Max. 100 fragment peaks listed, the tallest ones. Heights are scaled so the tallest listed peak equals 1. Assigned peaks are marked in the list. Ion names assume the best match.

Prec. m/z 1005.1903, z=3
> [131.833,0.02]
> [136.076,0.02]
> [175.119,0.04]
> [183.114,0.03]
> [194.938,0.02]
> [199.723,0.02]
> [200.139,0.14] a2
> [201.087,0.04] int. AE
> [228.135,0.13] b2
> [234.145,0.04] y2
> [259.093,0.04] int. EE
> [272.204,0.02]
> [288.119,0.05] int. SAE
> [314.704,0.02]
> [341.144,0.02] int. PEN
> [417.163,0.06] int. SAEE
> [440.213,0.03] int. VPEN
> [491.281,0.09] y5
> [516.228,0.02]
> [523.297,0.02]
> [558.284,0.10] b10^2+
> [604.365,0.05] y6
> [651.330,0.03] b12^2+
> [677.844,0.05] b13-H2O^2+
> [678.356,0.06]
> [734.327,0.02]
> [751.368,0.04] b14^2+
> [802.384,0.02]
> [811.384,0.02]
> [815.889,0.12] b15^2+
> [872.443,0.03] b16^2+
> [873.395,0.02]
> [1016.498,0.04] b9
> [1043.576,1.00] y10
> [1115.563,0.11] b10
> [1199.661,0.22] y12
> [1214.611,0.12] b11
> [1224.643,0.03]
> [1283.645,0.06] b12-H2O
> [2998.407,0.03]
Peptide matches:
- NISEDKSEIVVSAEELAGVPENVISGLSK [probable, 90%]
Modifications: none
Elemental formula: C129H217N33O49
Theoretical neutral mass: 3012.5503 Da
Error: -0.4 ppm
Intensity explained: 86%
Source protein: Thimet oligopeptidase A, putative (Tb07.8P12.250, Q57U35)
Residues: 181-209
Measured neutral mass: 3012.549 Da
Order not shown by the fragments: N1-I2, S3-I9, A13-E14, G18-V19, P20-V23, S25-L27, S28-K29

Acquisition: The sample comes from Trypanosoma brucei. Recorded for this sample: material: cells; time: bloodstream form. Protein digestion was performed with trypsin. Which instrument? Q Exactive. Multiply charged fragments may be listed at their singly charged m/z, since the data were charge-deconvoluted.